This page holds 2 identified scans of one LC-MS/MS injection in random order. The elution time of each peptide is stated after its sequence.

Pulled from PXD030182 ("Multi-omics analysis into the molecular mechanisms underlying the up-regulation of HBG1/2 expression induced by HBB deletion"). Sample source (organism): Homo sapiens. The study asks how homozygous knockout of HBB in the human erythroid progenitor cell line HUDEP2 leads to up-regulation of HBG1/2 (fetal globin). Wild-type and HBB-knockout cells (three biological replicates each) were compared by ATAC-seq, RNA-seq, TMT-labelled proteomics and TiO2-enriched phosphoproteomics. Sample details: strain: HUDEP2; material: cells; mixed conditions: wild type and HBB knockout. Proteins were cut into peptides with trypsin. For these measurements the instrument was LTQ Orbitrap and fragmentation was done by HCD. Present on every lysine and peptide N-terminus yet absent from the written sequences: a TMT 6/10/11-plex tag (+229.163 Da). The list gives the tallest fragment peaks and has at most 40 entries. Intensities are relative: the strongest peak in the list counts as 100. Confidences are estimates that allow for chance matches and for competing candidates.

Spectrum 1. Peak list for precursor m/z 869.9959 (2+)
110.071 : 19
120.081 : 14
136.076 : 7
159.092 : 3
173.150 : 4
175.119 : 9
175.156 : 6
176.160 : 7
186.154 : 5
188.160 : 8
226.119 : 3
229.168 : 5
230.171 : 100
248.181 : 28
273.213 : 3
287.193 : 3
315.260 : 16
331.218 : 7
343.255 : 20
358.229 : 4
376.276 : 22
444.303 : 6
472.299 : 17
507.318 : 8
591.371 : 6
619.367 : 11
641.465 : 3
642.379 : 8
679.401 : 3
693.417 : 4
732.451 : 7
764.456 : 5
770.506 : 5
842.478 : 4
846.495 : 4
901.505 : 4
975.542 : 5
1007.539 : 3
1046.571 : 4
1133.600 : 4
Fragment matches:
120.081: immonium F
230.171: whole tag
315.260: a1
343.255: b1
376.276: y1
444.303: a2
472.299: b2
507.318: y2
591.371: a3
619.367: b3
693.417: y4
732.451: b4
764.456: y5
846.495: b5
975.542: b6
1007.539: y7
1046.571: b7
1133.600: b8
Call: IEFLNEASVMK, probability 99%
Recorded at 105.5 min

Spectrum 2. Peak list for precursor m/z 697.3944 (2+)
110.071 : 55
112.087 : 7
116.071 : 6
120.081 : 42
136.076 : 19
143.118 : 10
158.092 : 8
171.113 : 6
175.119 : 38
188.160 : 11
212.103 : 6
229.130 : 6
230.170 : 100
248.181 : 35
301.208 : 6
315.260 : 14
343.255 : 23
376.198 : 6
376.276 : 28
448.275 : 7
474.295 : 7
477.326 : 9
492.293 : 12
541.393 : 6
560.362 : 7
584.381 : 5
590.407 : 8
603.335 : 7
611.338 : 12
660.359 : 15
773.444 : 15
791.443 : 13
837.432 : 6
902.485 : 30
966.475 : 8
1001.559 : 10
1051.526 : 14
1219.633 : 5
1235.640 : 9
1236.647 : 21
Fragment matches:
112.087: immonium R-NH3
120.081: immonium F
158.092: y1-NH3
175.119: y1
229.130: y2-NH3
230.170: whole tag
315.260: a1
343.255: b1
376.198: y3-NH3
474.295: b2
492.293: y4
603.335: b3
660.359: b4
773.444: b5
791.443: y7
902.485: b6
1001.559: b7
1051.526: y9
Call: LMEGLEVFAR, probability 90%
Recorded at 110.1 min